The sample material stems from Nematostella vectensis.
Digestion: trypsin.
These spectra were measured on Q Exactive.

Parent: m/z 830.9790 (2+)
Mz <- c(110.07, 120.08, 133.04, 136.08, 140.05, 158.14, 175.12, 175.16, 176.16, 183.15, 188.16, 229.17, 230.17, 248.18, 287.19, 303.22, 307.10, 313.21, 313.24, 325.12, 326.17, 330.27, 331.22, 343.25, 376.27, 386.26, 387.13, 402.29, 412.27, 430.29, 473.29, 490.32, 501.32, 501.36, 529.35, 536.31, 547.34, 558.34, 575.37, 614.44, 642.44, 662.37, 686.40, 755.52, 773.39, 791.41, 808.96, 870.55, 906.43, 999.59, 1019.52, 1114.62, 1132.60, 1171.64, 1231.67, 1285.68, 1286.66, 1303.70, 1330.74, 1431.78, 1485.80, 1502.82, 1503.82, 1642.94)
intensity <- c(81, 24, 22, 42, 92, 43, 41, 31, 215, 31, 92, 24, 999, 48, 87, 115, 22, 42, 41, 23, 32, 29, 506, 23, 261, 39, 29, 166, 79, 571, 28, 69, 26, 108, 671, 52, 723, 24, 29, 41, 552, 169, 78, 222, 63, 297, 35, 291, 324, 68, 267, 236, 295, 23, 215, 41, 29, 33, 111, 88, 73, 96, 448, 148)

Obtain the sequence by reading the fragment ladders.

The precursor appears at m/z 830.9790 with charge 2+; its neutral mass is 1659.943 Da.

Beginning at water plus a proton (19.018), read the y ions from the C-terminus:
y1 376.27: +357.25 = K(+229.16)
y2 490.32: +114.05 = N
y3 547.34: +57.02 = G
y4 662.37: +115.03 = D
y5 791.41: +129.04 = E
y6 906.43: +115.02 = D
y7 1019.52: +113.09 = L/I
y8 1132.60: +113.08 = L/I
y9 1231.67: +99.07 = V
y10 1330.74: +99.07 = V
From the last y ion to the intact peptide (MH+): 330.21 = T with the terminal +229.16

Beginning at a proton (1.007), read the b ions from the N-terminus:
b1 331.22: +330.21 = T with the terminal +229.16
b2 430.29: +99.07 = V
b3 529.35: +99.06 = V
b4 642.44: +113.09 = L/I
b5 755.52: +113.08 = L/I
b6 870.55: +115.03 = D
b7 999.59: +129.04 = E
b8 1114.62: +115.03 = D
b9 1171.64: +57.02 = G
b10 1285.68: +114.04 = N
End of the b ladder to MH+ - H2O: 357.26 = K(+229.16)

The matched peptide reads [TMT6plex]-TVVLIDEDGNK[TMT6plex] and has a calculated mass of 1659.945 Da. Telling L from I takes more than these masses.

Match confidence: almost certain
Annotated peaks: 230.17 is intact tag, 303.22 is a1, 331.22 is b1, 376.27 is y1, 402.29 is a2, 412.27 is b2-H2O, 430.29 is b2, 473.29 is y2-NH3, 490.32 is y2, 501.36 is a3, 529.35 is b3, 547.34 is y3, 614.44 is a4, 642.44 is b4, 662.37 is y4, 755.52 is b5, 773.39 is y5-H2O, 791.41 is y5, 870.55 is b6, 906.43 is y6, 999.59 is b7, 1019.52 is y7, 1114.62 is b8, 1132.60 is y8, 1171.64 is b9, 1231.67 is y9, 1285.68 is b10, 1330.74 is y10